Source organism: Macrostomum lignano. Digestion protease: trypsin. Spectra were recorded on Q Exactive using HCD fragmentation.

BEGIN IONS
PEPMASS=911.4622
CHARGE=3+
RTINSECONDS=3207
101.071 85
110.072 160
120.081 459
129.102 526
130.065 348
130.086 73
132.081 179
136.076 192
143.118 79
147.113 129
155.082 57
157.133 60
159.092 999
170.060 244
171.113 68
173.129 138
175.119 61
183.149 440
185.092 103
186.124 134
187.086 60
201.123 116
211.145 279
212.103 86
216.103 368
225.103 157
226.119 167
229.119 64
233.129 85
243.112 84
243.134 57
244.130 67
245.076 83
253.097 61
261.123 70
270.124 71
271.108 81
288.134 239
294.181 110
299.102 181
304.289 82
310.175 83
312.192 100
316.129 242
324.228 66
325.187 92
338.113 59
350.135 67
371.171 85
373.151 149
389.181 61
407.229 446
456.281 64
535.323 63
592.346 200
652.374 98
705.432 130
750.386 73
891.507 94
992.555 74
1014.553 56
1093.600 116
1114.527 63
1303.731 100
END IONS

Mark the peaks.
y1-18 129.102; y1-17 130.086; Imm-Y 136.076; y1 147.113; Imm-W 159.092; a2 288.134; internal-PIT-18 294.181; y2 310.175; internal-PIT 312.192; b2 316.129; internal-IPI 324.228; internal-TTW-18 371.171; b3 373.151; internal-TTW 389.181; y3 407.229; y4 535.323; y5 592.346; y11^2 652.374; y6 705.432; y7 891.507; y8 992.555; y9 1093.600; y11 1303.731

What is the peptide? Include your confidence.
WEGLEDEVDKDIPITTWLGKPYK
Certainty: 0.99